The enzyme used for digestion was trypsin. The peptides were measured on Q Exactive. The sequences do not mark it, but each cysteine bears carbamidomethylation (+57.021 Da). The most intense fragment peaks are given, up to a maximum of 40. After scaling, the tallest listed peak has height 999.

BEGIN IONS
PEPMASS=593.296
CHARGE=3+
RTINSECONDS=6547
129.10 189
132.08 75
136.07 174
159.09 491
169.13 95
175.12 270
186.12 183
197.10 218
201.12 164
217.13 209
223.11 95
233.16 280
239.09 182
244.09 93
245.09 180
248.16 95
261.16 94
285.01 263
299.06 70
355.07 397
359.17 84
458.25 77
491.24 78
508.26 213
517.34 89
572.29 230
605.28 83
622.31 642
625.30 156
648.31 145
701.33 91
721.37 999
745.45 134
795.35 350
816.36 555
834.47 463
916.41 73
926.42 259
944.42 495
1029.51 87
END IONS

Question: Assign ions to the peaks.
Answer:
  175.12 y1 +R
  508.26 y3 +WF
  622.31 y4 +N
  721.37 y5 +V
  834.47 y6 +I
  458.25 b4
  572.29 b5 +N
  701.33 b6 +E
  816.36 b7 +D
  944.42 b8 +Q
  605.28 y4-NH3
  197.10 b2-NH3
  244.09 int. NE
  359.17 int. PFN
  159.09 imm(W)

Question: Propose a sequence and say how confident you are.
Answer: GRPFNEDQIVNWFR
P(correct): 99%

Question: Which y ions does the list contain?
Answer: y1, y3, y4, y5 and y6.